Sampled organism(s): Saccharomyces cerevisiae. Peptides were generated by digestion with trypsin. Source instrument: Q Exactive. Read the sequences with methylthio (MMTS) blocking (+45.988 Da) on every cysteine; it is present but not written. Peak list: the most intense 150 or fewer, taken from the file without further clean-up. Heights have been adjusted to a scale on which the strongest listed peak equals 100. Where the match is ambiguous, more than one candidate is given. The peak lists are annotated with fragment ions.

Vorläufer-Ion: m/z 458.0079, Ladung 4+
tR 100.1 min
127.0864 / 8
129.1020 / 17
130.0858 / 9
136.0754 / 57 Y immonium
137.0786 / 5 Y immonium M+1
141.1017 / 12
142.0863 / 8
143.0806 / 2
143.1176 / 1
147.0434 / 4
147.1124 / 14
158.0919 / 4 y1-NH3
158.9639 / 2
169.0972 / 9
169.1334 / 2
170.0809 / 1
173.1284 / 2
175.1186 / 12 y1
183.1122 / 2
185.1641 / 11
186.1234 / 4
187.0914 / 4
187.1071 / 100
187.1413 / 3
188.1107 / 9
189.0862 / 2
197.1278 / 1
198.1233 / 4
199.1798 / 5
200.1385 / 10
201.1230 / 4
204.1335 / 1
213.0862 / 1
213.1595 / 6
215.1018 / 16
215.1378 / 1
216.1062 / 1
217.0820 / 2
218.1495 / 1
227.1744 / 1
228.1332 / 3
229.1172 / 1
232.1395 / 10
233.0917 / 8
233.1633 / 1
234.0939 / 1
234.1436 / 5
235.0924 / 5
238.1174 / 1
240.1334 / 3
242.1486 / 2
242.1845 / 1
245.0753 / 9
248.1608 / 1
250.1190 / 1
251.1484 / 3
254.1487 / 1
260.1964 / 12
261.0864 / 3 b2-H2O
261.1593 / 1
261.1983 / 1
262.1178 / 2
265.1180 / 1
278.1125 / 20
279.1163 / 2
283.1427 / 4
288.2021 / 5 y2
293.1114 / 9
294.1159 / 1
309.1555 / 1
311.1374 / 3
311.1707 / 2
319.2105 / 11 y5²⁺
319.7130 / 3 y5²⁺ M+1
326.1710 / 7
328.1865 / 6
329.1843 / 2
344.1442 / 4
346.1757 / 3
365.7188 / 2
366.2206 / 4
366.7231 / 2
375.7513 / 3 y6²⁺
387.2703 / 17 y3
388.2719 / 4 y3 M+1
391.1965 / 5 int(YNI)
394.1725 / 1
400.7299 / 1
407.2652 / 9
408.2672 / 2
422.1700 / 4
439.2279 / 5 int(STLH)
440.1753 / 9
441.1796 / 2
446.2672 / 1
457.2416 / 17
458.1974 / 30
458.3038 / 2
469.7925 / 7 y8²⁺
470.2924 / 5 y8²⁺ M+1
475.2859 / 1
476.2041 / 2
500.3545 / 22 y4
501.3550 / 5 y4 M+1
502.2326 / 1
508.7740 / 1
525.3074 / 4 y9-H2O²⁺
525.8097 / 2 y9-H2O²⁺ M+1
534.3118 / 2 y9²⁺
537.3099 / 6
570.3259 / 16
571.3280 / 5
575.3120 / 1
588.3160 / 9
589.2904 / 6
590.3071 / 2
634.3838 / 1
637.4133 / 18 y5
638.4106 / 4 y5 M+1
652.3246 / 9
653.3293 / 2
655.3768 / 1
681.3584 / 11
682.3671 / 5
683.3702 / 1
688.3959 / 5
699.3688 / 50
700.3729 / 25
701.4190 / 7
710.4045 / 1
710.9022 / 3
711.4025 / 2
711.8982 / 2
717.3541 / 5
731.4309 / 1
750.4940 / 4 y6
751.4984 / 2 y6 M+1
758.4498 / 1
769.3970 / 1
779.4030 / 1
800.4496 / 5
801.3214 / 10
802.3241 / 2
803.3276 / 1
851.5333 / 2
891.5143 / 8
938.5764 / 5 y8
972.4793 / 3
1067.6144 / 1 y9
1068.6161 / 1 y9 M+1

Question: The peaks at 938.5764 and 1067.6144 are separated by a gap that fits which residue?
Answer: It works out to 129.0380, which fits glutamate (E) (residue mass 129.0426).

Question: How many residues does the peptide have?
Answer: It has 15 residues.

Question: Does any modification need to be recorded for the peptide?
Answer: Modifications to report: none.

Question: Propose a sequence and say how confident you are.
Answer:
- DYNIQKESTLHLVLR (very likely)

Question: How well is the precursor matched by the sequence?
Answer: The computed m/z is 458.0034; the error is therefore +9.9 ppm.